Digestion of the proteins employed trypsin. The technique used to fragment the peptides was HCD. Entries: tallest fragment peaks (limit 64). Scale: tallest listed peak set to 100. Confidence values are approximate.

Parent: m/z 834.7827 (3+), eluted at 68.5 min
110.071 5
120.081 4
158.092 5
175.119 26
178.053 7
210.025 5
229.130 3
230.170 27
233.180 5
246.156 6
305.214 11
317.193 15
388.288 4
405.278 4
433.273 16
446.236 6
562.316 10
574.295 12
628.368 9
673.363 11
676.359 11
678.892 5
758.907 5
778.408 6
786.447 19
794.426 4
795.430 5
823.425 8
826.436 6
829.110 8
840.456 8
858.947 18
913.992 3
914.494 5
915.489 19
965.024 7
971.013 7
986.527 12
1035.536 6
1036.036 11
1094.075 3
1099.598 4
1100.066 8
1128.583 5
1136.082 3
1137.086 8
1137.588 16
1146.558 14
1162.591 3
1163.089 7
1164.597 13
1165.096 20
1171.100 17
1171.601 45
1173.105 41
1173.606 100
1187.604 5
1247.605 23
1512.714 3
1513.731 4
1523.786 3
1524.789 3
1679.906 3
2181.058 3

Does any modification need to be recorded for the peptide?
Yes, the peptide bears a TMTpro tag on the N-terminus, a TMTpro tag on K5 and carbamidomethylation on C7.

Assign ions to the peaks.
immonium F at 120.081 | y1-NH3 at 158.092 | y1 at 175.119 | y2-NH3 at 229.130 | y2 at 246.156 | cleaved tag at 305.214 | y3 at 317.193 | a1 at 405.278 | b1 at 433.273 | y4 at 446.236 | b2 at 562.316 | y5 at 574.295 | b5 2+ at 628.368 | y6 at 673.363 | b3 at 676.359 | b6 2+ at 678.892 | b7 2+ at 758.907 | y7 at 786.447 | b8 2+ at 794.426 | a4 at 795.430 | b4 at 823.425 | precursor-NH3 3+ at 829.110 | y12 2+ at 840.456 | b9 2+ at 858.947 | y13 2+ at 913.992 | y13 2+ M+1 at 914.494 | y8 at 915.489 | b11 2+ at 965.024 | y14 2+ at 971.013 | y9 at 986.527 | y15 2+ at 1035.536 | y15 2+ M+1 at 1036.036 | y10 at 1146.558 | y11 at 1247.605 | y12 at 1679.906

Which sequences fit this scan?
[+304.2071]-QENFK[+304.2071]TC[+57.0215]AELVQEAAR
Estimated probability: 99%
Not ruled out: -